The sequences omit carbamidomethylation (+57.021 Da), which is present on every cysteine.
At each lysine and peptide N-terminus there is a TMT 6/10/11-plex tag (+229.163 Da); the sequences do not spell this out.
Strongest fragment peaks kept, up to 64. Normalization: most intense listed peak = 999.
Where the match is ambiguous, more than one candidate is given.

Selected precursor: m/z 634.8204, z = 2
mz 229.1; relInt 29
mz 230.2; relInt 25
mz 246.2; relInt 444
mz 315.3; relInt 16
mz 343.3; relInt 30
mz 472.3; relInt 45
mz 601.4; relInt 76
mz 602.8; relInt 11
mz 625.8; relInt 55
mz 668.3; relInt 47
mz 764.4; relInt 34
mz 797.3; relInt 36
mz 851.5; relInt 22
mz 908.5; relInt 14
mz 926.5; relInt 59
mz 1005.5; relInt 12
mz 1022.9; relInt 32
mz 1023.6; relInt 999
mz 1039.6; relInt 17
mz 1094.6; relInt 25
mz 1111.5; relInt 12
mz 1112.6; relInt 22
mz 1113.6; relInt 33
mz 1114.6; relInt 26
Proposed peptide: IEEYSGDAR (high)
PTMs: only the fixed ones
Elemental formula: C51[13C]4H86N13[15N]O20
Calculated monoisotopic mass: 1267.6247 Da
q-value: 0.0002
Neutral mass: 1267.626 Da
Fragment assignments:
  229.1 y2-NH3
  246.2 y2
  315.3 a1
  343.3 b1
  472.3 b2
  601.4 b3
  625.8 parent-H2O²⁺
  668.3 y6
  764.4 b4
  797.3 y7
  851.5 b5
  926.5 y8
  1005.5 b7-H2O
  1023.6 b7
  1094.6 b8

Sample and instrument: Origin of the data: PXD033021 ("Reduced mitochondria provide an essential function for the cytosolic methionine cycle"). The sample was prepared from Paratrimastix pyriformis. The sample: material: cells; tmt channels: differential centrifugation subcellular fractions (LOPIT). The enzyme used for digestion was trypsin. Acquisition: CID on Orbitrap Fusion. MS2 resolution: low (0.5 m/z tolerance).